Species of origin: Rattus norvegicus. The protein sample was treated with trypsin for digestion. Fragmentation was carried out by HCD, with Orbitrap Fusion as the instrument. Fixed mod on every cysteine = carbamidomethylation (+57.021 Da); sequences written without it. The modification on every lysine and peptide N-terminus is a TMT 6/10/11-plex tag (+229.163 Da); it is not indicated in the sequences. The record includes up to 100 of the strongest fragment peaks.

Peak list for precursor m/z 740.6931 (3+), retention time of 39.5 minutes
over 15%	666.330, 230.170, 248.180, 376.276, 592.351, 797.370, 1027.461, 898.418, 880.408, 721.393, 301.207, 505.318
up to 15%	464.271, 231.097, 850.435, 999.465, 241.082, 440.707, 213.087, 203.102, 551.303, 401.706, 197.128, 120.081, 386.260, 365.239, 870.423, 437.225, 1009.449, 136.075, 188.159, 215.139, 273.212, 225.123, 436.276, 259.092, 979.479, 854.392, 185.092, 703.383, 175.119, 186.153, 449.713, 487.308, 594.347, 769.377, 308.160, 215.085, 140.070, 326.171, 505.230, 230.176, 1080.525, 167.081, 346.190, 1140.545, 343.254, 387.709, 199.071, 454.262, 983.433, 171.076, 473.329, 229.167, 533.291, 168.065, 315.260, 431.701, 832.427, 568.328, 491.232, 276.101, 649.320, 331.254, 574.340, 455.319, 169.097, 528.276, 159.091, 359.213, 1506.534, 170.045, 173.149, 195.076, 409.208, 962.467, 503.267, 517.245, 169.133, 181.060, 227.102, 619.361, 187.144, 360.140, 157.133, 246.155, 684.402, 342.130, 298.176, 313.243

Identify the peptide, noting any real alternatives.
AYSDMTELTEEESEK (99%)

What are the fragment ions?
- imm(Y), 136.075
- int. LT-28, 187.144
- int. LT-18, 197.128
- int. TE-28, 203.102
- int. TE-18, 213.087
- int. LT, 215.139
- whole tag, 230.170
- int. TE, 231.097
- int. EE-18, 241.082
- int. EE, 259.092
- a1, 273.212
- b1, 301.207
- int. TEE-18, 342.130
- int. TEE, 360.140
- y1, 376.276
- a2, 436.276
- b2, 464.271
- y2-18, 487.308
- y2, 505.318
- b3-18, 533.291
- b3, 551.303
- y3-18, 574.340
- y3, 592.351
- b4, 666.330
- y4-18, 703.383
- y4, 721.393
- a5, 769.377
- b5, 797.370
- y5-18, 832.427
- y5, 850.435
- a6, 870.423
- b6-18, 880.408
- b6, 898.418
- y6, 979.479
- a7, 999.465
- b7-18, 1009.449
- b7, 1027.461
- y7, 1080.525
- b8, 1140.545

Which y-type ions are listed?
y1, y2, y3, y4, y5, y6 and y7.

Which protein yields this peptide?
Regulator of microtubule dynamics protein 3 (Rmdn3, Q66H15), residues 284 to 298.